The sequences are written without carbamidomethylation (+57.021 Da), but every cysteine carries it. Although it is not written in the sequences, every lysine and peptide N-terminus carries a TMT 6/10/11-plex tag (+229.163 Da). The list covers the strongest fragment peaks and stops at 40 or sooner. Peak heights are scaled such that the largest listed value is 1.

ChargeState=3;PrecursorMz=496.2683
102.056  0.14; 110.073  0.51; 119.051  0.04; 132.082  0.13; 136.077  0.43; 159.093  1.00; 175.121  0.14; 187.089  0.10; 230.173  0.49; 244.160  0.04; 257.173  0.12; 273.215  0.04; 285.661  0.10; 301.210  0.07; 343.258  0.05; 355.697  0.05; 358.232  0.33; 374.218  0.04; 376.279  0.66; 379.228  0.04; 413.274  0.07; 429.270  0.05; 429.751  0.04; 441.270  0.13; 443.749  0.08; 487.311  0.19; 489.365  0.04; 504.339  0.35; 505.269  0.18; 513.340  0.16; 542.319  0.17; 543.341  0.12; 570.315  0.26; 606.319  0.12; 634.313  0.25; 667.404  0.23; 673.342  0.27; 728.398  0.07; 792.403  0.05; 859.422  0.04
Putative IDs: {"AGM[+15.9949]EWYQK": "near certain, 99%"}
Mods: oxidation on M3
Matched intensity: 66%
Cleavages seen: 7 of 7
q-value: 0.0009
Measured neutral mass: 1485.783 Da
Interpreted peaks: immonium E 102.056, immonium Y 136.077, immonium W 159.093, tag ion 230.173, y2-NH3++ 244.160, a1 273.215, b1 301.210, b2 358.232, y1 376.279, b3-CH4SO 441.270, y2-NH3 487.311, y2 504.339, b3 505.269, b4-CH4SO 570.315, a4 606.319, b4 634.313, y3 667.404

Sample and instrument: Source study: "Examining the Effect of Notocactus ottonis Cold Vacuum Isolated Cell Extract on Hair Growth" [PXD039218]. The sample: organism: Mus musculus; material: skin; treatment: vehicle (propylene glycol, ethanol, water); time: 1 week; fraction: 4. Enzymatic digestion was performed using trypsin. Instrument: Q Exactive, HCD.